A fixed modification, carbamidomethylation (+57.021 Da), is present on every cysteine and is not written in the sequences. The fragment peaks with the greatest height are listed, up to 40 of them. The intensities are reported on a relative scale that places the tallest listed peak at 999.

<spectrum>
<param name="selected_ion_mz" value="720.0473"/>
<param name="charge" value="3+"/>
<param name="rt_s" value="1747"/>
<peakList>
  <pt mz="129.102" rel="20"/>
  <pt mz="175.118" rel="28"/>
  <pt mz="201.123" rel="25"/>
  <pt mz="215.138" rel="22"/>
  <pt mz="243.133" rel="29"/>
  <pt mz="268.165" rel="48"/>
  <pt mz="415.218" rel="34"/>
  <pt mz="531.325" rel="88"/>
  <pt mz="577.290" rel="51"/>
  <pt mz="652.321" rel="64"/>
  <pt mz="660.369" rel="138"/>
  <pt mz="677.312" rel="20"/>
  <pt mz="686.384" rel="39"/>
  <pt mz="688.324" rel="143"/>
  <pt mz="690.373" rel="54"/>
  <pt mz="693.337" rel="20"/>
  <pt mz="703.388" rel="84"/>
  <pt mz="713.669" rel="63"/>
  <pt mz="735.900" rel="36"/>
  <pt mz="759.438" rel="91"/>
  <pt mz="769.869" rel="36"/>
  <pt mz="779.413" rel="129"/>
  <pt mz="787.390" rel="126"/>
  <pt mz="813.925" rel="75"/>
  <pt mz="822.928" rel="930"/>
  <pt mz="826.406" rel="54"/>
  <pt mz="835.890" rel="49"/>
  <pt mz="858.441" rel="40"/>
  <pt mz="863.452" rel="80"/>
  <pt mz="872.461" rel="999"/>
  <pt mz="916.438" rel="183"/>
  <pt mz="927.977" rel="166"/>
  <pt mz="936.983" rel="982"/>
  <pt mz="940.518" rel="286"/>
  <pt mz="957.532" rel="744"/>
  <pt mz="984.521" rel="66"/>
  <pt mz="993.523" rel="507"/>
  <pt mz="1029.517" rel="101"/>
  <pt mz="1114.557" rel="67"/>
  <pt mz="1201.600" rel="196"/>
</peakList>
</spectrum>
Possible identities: {"ATLEVSSIREDPTVEAATLR": "confident"}
Modified residues: none
Theoretical neutral mass: 2157.1277 Da
Error: -3.5 ppm
From protein: PCI domain-containing protein (PPAR00522_LOCUS5619, A0A7S0UQS6)
Observed mass: 2157.120 Da
Residues the ladder does not order: A1-T2, I8-R9, E10-D11, P12-T13, A16-L19
Fragment assignments:
ion	m/z
y1+	175.118
y5+	531.325
y6+	660.369
y7+	759.438
y13++	735.900
y14++	779.413
y15++	822.928
y16++	872.461
y17++	936.983
y18++	993.523
b4+	415.218
b9+	957.532
b11+	1201.600
y15-H2O++	813.925
y16-H2O++	863.452
y17-H2O++	927.977
y18-H2O++	984.521
b3-H2O+	268.165
internal SI	201.123
internal TL	215.138
internal LE	243.133

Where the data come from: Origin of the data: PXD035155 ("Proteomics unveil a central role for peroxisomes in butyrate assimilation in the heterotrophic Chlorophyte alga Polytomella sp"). Sample organism: Polytomella sp. SAG 198.80. The study asks which metabolic pathways let the non-photosynthetic green alga Polytomella sp. assimilate butyrate, a volatile fatty acid found in dark fermentation effluents. Cells were grown on acetate or butyrate at 1 gC/L, sampled in exponential phase and compared by label-free quantitative proteomics, with three biological replicates per carbon source. The sample: strain: SAG 198.80; material: cells; medium: HBP medium with butyrate (1 gC/L); time: exponential growth phase. Peptides were generated by digestion with trypsin. The peptides were measured on Q Exactive HF.